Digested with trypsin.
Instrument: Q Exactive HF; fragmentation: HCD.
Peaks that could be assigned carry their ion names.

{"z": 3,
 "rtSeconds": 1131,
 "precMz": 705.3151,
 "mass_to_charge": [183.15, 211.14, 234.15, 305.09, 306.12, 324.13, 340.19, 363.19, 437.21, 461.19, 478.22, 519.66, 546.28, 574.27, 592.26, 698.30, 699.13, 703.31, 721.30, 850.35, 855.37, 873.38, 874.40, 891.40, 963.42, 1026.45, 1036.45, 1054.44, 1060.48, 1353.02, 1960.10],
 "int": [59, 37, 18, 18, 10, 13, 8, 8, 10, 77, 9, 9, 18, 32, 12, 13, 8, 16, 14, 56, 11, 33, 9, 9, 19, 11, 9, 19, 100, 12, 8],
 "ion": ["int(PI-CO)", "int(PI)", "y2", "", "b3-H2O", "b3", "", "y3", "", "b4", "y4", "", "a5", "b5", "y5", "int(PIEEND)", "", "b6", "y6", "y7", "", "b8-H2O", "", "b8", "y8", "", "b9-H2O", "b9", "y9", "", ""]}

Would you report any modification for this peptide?
No modification to report.

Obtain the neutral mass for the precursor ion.
2112.923 Da, from (m/z − 1.00728) × 3.

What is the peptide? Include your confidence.
HADHIESTYPIEENDESK
Reliability: confident

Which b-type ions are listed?
b3, b4, b5, b6, b8 and b9.

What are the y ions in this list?
y2, y3, y4, y5, y6, y7, y8 and y9.